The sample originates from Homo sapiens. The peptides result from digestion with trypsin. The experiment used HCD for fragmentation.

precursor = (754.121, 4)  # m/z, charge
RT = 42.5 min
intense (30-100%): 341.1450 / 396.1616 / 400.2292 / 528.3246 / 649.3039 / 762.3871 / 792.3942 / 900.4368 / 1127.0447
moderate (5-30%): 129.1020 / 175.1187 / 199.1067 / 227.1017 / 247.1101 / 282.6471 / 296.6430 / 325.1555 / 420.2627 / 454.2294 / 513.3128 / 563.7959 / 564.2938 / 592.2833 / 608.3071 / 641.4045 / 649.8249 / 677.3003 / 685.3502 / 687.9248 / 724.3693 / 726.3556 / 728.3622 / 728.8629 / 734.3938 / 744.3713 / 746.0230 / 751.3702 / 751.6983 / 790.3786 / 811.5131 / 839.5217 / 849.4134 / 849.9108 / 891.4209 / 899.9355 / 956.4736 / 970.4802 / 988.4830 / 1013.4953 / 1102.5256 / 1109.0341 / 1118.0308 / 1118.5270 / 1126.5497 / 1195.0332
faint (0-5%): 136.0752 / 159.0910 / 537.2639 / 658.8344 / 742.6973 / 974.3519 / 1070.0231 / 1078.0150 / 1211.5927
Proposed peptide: HGSNPVGLPENLTNGASAGNGDDGLIPQRR [probable, 90%]
Modified residues: none
Stretches of unproven order: H1-N4, S17-N20, G21-D23, G24-R29
Peak assignments: 175.1187 y1, 199.1067 int PE-28, 227.1017 int PE, 247.1101 b5^2+, 296.6430 b6^2+, 325.1555 b7^2+, 341.1450 int PEN, 396.1616 b4, 420.2627 y7^2+, 454.2294 int LPEN, 563.7959 y10^2+, 564.2938 y10^2+ 13C, 592.2833 b6, 608.3071 b12^2+, 649.3039 b7, 649.8249 b13-18^2+, 658.8344 b13^2+, 728.3622 y14^2+, 728.8629 y14^2+ 13C, 734.3938 a8, 744.3713 b15^2+, 751.3702 y22^3+, 751.6983 y22^3+ 13C, 762.3871 b8, 792.3942 y16^2+, 839.5217 y7, 849.4134 y17^2+, 849.9108 b18-18^2+, 891.4209 y18-17^2+, 899.9355 y18^2+, 956.4736 y19^2+, 970.4802 b10-18, 988.4830 b10, 1013.4953 y20^2+, 1078.0150 y21^2+, 1102.5256 b11, 1118.0308 y22-17^2+, 1118.5270 y22-17^2+ 13C, 1126.5497 y22^2+, 1127.0447 y22^2+ 13C, 1211.5927 y24^2+